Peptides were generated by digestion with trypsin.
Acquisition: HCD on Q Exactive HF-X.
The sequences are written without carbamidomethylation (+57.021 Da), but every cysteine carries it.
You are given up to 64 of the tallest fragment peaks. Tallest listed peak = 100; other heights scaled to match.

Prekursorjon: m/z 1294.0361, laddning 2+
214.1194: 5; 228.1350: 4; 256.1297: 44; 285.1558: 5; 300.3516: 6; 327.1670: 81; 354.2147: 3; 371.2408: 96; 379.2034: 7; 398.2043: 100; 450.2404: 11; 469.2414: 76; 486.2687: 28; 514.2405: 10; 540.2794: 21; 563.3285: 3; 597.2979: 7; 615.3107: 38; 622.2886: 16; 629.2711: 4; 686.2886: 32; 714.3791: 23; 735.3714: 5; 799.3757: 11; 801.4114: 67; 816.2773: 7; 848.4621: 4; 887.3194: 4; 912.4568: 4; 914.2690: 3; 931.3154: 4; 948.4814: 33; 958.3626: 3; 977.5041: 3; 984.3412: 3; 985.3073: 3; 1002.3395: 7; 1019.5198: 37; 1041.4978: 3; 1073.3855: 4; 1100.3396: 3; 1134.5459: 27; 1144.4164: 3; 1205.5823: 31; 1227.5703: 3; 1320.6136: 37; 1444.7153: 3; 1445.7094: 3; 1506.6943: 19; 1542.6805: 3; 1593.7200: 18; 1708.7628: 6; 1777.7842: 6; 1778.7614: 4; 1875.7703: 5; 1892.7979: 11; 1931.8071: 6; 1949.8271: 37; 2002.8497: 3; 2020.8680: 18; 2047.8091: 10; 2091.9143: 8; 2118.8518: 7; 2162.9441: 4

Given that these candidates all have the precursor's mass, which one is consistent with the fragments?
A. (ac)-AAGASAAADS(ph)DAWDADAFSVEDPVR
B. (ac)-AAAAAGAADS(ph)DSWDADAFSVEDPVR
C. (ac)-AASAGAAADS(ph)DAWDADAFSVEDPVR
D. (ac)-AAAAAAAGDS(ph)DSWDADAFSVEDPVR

The answer is (ac)-AAAAAAAGDS(ph)DSWDADAFSVEDPVR, option D.

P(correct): 99%
Ions assigned:
m/z 214.1194: internal-AAA
m/z 228.1350: a3
m/z 256.1297: b3
m/z 285.1558: internal-AAAA
m/z 327.1670: b4
m/z 354.2147: y3-NH3
m/z 371.2408: y3
m/z 398.2043: b5
m/z 469.2414: b6
m/z 486.2687: y4
m/z 540.2794: b7
m/z 597.2979: b8
m/z 615.3107: y5
m/z 714.3791: y6
m/z 801.4114: y7
m/z 948.4814: y8
m/z 1019.5198: y9
m/z 1134.5459: y10
m/z 1205.5823: y11
m/z 1320.6136: y12
m/z 1506.6943: y13
m/z 1593.7200: y14
m/z 1708.7628: y15
m/z 1777.7842: y16-H3PO4
m/z 1892.7979: y17-H3PO4
m/z 1949.8271: y18-H3PO4
m/z 2020.8680: y19-H3PO4
m/z 2047.8091: y18
m/z 2118.8518: y19
m/z 2162.9441: y21-H3PO4